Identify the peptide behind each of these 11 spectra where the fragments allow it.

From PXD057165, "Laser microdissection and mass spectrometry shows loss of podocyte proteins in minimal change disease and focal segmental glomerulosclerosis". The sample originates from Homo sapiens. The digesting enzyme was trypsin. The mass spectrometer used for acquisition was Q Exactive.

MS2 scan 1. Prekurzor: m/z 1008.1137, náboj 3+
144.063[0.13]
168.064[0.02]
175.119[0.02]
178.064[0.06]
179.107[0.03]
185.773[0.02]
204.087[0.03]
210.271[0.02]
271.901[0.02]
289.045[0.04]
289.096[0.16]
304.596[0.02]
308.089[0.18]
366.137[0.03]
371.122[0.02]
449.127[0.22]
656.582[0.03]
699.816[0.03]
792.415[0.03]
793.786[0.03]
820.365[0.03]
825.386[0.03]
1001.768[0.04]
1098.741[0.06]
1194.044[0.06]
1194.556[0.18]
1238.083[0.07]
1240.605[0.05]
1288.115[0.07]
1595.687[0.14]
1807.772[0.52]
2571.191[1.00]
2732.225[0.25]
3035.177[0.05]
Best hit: C(cam)QC(cam)PSPGLQLAPDGRTC(cam)VDVDEC(cam)ATGR via the M+3 peak
P(correct): 0.60
Other contenders: none found
Observed mass: 3021.319 Da (M+3 peak)
Annotated peaks: 175.119 y1 +R; 1595.687 y14; 1807.772 y16 +PD; 2571.191 y24; 289.096 b2 +C(cam)Q; 449.127 b3 +C(cam)

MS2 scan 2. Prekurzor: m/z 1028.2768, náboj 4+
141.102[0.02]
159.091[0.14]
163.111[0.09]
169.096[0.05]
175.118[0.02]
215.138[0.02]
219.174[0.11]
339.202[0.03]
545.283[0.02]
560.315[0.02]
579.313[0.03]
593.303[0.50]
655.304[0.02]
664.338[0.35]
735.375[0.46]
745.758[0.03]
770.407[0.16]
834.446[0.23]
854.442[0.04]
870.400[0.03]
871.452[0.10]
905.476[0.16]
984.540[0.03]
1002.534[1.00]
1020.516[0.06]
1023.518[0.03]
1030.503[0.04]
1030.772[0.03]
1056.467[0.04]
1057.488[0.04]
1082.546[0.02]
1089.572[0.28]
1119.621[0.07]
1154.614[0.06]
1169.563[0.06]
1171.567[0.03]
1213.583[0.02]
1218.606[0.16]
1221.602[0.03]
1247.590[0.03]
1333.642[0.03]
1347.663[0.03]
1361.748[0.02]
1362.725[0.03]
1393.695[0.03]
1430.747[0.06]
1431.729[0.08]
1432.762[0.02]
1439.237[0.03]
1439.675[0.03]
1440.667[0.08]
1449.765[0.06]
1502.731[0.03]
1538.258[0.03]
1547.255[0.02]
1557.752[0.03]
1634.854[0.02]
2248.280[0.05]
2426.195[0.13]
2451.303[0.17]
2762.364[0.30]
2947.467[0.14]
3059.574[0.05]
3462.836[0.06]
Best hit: APAPASAPPGPSEELLRQLEQRLQESC(cam)SVC(cam)LAGLDGFR via the M+3 peak
P(correct): 0.60
Other contenders: none found
Observed mass: 4109.078 Da (M+3 peak)
Annotated peaks: 175.118 y1 +R; 664.338 y6; 735.375 y7 +A; 1169.563 y20^2+; 169.096 b2 +AP; 141.102 a2

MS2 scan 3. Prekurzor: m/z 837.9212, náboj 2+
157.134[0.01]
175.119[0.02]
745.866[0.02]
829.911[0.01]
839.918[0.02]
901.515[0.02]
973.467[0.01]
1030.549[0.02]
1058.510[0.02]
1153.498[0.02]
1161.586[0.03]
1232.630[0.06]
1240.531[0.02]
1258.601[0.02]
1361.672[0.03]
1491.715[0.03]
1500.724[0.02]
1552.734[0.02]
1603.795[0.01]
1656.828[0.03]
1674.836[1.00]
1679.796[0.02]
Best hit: ALEEAMEQK(me2)AELER
P(correct): 0.85
Other contenders: none found
Bond coverage: 10 of 13; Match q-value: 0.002; From protein: Myosin-9 (MYH9, P35579); Observed mass: 1673.828 Da
Annotated peaks: 175.119 y1 +R; 901.515 y7; 1030.549 y8 +E; 1161.586 y9 +M; 1232.630 y10 +A; 1361.672 y11 +E; 745.866 y12^2+ +E; 1603.795 y13 +L; 1058.510 b9; 1258.601 b11 +AE; 1500.724 b13 +LE; 157.134 a2; 1674.836 parent

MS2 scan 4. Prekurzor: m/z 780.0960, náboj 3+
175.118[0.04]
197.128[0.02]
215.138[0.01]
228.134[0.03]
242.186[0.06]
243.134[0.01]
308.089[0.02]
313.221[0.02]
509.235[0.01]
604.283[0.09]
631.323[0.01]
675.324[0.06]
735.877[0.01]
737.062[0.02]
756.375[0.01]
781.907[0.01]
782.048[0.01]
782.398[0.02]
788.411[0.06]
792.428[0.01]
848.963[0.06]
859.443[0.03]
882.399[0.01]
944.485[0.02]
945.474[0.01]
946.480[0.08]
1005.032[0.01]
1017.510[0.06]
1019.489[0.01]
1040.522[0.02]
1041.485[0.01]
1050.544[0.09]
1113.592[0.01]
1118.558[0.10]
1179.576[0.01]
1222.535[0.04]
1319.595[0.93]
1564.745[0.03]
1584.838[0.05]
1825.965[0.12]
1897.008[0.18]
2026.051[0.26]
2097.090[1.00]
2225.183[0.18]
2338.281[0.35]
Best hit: LKAEAELLQQQK(me)ELAQEQAR
P(correct): 0.80
Other contenders: none found
Observed mass: 2337.266 Da
Annotated peaks: 175.118 y1 +R; 944.485 y8; 735.877 y12^2+; 792.428 y13^2+ +L; 848.963 y14^2+ +L; 1825.965 y15 +E; 1897.008 y16 +A; 2026.051 y17 +E; 2097.090 y18 +A; 2225.183 y19 +K; 242.186 b2 +LK; 313.221 b3 +A; 1040.522 y18-NH3^2+; 2338.281 parent; 215.138 int. EL-CO; 243.134 int. EL

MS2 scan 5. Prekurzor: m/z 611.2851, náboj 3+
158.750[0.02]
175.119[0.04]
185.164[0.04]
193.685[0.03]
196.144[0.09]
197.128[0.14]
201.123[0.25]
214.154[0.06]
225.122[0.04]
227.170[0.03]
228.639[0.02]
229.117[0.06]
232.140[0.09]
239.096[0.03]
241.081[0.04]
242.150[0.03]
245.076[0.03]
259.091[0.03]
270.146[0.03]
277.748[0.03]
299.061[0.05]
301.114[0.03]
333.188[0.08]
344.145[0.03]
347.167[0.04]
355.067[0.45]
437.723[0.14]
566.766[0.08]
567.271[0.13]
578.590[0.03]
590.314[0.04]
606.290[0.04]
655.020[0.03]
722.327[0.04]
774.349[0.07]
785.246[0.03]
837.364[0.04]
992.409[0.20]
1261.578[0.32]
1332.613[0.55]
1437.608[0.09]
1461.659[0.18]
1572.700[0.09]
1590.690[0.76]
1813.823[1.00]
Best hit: QLEEAEEEAQRAN(deam)ASR
P(correct): 0.80
Other contenders: QLEEAEEEAQ(deam)RANASR - 0.15
The site of the modification is ambiguous.
From protein: Myosin-9 (MYH9, P35579); Observed mass: 1830.833 Da
Annotated peaks, taking the likeliest candidate: 175.119 y1 +R; 333.188 y3 +AS; 437.723 y8^2+; 566.766 y10^2+ +EE; 1261.578 y11 +E; 1332.613 y12 +A; 1461.659 y13 +E; 1590.690 y14 +E; 242.150 b2 +QL; 722.327 y13-H2O^2+; 1572.700 y14-H2O; 225.122 b2-NH3; 214.154 a2; 241.081 int. EE-H2O; 259.091 int. EE

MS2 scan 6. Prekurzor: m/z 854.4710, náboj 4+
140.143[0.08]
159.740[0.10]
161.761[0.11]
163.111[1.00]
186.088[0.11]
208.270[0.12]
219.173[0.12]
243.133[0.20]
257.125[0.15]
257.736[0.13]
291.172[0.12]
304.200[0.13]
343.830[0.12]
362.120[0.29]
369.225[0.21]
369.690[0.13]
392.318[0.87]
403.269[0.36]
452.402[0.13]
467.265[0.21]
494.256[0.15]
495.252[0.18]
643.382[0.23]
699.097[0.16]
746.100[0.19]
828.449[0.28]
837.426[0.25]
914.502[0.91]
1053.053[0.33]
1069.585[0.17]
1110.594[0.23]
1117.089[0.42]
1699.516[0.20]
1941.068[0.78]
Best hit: VGAGAPVYLAAVLEYLTAEILELAGNAARDNK(me)K
P(correct): 0.15
Other contenders: VGAGAPVYLAAVLEYLTAE(me)ILELAGNAARDNKK - 0.05; VGAGAPVYLAAVLEYLTAEILE(me)LAGNAARDNKK - 0.05
The site of the modification is ambiguous.
Observed mass: 3413.855 Da
Annotated peaks, taking the likeliest candidate: 403.269 y3 +NK(me)K; 914.502 y17^2+; 1941.068 y18 +L; 1117.089 y20^2+ +EY; 828.449 b9; 1069.585 b12 +AAV; 186.088 int. GAG; 257.125 int. NAA

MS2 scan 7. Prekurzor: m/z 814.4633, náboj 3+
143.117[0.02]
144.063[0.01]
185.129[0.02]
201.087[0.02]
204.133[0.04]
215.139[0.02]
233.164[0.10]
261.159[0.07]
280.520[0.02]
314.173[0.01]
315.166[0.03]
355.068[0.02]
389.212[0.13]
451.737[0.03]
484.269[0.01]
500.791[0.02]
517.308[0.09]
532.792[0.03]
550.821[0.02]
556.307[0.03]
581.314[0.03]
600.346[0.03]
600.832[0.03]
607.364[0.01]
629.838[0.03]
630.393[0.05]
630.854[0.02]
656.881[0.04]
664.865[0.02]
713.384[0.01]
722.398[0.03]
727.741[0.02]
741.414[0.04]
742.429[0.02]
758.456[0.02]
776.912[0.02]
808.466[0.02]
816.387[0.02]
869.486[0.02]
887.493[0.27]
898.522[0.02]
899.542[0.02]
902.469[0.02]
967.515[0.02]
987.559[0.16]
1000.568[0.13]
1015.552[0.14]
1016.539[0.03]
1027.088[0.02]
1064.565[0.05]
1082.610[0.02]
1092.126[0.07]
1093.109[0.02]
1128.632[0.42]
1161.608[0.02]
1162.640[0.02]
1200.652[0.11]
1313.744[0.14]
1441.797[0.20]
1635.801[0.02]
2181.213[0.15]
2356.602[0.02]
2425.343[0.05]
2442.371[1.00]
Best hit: FLEQQNK(me)ILLAELEQLKGQGK
P(correct): 0.80
Other contenders: FLE(me)QQNKILLAELEQLKGQGK - 0.05
The site of the modification is ambiguous.
From protein: Vimentin (VIM, P08670); Observed mass: 2440.368 Da
Annotated peaks, taking the likeliest candidate: 204.133 y2 +GK; 389.212 y4 +GQ; 517.308 y5 +K; 630.393 y6 +L; 758.456 y7 +Q; 887.493 y8 +E; 1000.568 y9 +L; 500.791 y9^2+; 1200.652 y11 +AE; 600.832 y11^2+; 1313.744 y12 +L; 898.522 y16^2+; 2181.213 y19 +EQQ; 727.741 y19^3+; 261.159 b2 +FL; 902.469 b7; 451.737 b7^2+; 1015.552 b8 +I; 1128.632 b9 +L; 656.881 b11^2+ +LA; 1441.797 b12 +E; 1027.088 b17^2+; 315.166 y3-NH3; 741.414 y7-NH3; 869.486 y8-H2O; 1082.610 y19-NH3^2+; 556.307 b9-NH3^2+; 233.164 a2; 987.559 a8; 808.466 parent-H2O^3+; 185.129 int. LA; 201.087 int. AE

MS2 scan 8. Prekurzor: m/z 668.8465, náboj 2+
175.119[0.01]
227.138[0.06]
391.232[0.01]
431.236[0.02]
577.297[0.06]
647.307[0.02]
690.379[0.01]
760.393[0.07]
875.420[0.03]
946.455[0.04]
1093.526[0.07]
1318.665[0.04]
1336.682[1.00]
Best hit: SK(me2)FADLSEAANR
P(correct): 0.90
Other contenders: none found
Bond coverage: 7 of 11; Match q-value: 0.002; From protein: Vimentin (VIM, P08670); Observed mass: 1335.678 Da
Annotated peaks: 175.119 y1 +R; 431.236 y4 +AAN; 647.307 y6 +SE; 760.393 y7 +L; 875.420 y8 +D; 946.455 y9 +A; 1093.526 y10 +F; 391.232 b3 +SK(me2)F; 577.297 b5 +AD; 690.379 b6 +L; 227.138 b2-NH3; 1336.682 parent

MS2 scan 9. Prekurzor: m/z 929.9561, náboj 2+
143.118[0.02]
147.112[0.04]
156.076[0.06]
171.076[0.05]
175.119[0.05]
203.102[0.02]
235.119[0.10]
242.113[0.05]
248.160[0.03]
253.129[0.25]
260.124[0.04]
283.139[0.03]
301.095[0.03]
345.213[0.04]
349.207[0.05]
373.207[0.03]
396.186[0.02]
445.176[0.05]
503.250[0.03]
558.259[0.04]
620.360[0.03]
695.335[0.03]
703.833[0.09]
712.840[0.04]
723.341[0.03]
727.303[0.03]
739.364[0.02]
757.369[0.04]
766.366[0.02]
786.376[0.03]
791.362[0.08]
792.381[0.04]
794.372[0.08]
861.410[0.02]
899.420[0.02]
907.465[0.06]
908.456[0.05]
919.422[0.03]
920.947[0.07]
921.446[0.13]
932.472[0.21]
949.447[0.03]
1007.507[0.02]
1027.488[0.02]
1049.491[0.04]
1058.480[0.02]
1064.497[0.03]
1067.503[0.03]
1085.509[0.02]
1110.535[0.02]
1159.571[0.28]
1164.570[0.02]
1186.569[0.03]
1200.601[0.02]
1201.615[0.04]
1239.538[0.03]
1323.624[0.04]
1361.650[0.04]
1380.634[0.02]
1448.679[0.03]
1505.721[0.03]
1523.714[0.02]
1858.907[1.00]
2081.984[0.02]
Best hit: unassigned
Observed mass: 1857.898 Da

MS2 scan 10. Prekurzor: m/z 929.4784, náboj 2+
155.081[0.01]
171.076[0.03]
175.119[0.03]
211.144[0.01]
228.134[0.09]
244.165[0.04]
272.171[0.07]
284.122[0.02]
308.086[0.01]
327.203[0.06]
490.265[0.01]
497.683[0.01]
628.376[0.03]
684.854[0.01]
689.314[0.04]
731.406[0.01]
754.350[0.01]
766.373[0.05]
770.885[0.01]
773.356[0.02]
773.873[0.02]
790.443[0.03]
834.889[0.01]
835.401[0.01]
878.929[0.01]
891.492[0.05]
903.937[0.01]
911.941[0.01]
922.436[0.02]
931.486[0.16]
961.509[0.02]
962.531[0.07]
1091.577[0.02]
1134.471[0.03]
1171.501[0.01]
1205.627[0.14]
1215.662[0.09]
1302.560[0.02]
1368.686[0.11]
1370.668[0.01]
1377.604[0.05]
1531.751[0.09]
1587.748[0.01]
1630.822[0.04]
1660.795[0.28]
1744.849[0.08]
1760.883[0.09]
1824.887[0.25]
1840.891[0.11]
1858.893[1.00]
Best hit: INVYYNEATGGK(me)YVPR
P(correct): 0.85
Other contenders: none found
Bond coverage: 11 of 15; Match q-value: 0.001; From protein: Tubulin beta-4B chain (TUBB4B, P68371); Observed mass: 1856.942 Da
Annotated peaks: 175.119 y1 +R; 272.171 y2 +P; 790.443 y7; 891.492 y8 +T; 962.531 y9 +A; 1091.577 y10 +E; 1205.627 y11 +N; 1368.686 y12 +Y; 684.854 y12^2+; 1531.751 y13 +Y; 766.373 y13^2+; 1630.822 y14 +V; 1744.849 y15 +N; 228.134 b2 +IN; 327.203 b3 +V; 490.265 b4 +Y

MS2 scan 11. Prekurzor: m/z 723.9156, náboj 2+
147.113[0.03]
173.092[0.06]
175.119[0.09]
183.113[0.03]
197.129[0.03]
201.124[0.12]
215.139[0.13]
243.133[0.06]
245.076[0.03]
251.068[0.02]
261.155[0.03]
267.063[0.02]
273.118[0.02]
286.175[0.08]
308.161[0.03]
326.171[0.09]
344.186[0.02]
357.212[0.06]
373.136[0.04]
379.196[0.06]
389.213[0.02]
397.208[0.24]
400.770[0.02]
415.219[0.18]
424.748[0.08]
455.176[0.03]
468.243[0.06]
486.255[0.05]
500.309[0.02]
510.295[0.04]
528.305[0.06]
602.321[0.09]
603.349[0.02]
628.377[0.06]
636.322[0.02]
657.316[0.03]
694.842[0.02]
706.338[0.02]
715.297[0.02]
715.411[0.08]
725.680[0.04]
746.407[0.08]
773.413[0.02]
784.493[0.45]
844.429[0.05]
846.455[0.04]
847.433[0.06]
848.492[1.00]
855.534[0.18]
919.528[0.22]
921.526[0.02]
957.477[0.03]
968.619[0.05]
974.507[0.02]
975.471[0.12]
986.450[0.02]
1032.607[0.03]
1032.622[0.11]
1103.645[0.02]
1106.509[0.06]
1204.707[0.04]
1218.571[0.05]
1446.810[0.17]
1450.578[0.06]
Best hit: EITALAPSTM(ox)K(me2)IK
P(correct): 0.70
Other contenders: EITALAP(ox)STMK(me2)IK - 0.15
The site of the modification is ambiguous.
Observed mass: 1445.817 Da
Annotated peaks, taking the likeliest candidate: 147.113 y1 +K; 848.492 y7; 424.748 y7^2+; 919.528 y8 +A; 1032.607 y9 +L; 1103.645 y10 +A; 1204.707 y11 +T; 243.133 b2 +EI; 344.186 b3 +T; 415.219 b4 +A; 528.305 b5 +L; 784.493 y7-CH4SO; 855.534 y8-CH4SO; 968.619 y9-CH4SO; 326.171 b3-H2O; 397.208 b4-H2O; 510.295 b5-H2O; 215.139 a2; 500.309 a5; 715.411 parent-NH3^2+; 173.092 int. TA; 286.175 int. ITA; 357.212 int. TALA